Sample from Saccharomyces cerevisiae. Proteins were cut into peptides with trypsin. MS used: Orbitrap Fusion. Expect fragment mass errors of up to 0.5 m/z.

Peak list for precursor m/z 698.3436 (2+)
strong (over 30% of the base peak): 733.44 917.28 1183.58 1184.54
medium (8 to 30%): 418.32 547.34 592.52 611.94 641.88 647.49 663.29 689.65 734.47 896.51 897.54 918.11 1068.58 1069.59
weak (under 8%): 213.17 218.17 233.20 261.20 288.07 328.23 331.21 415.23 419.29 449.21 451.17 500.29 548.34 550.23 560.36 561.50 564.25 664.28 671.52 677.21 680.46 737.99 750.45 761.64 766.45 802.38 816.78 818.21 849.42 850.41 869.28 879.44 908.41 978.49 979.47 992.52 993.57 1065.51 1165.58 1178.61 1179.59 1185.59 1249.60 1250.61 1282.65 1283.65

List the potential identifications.
IVDD(cam)YWESLAK
Confidence in the match: probable

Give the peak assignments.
[(213.17, "b2"), (218.17, "y2"), (328.23, "b3"), (331.21, "y3"), (418.32, "y4"), (419.29, "y4 iso1"), (500.29, "b4"), (547.34, "y5"), (548.34, "y5 iso1"), (592.52, "y9 2+"), (641.88, "y10 2+"), (663.29, "b5"), (664.28, "b5 iso1"), (689.65, "prec-H2O 2+"), (733.44, "y6"), (734.47, "y6 iso1"), (849.42, "b6"), (850.41, "b6 iso1"), (879.44, "y7-NH3"), (896.51, "y7"), (897.54, "y7 iso1"), (978.49, "b7"), (979.47, "b7 iso1"), (1065.51, "b8"), (1068.58, "y8"), (1069.59, "y8 iso1"), (1165.58, "y9-H2O"), (1178.61, "b9"), (1183.58, "y9"), (1184.54, "y9 iso1"), (1249.60, "b10"), (1250.61, "b10 iso1"), (1282.65, "y10"), (1283.65, "y10 iso1")]

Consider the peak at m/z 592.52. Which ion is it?
m/z 592.52 is identified as y9 2+, representing the last 9 residues (DDYWESLAK), charge 2+.

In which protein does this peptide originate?
SWI/SNF global transcription activator complex subunit SWP82 (SWP82, P43554), residues 206 to 216.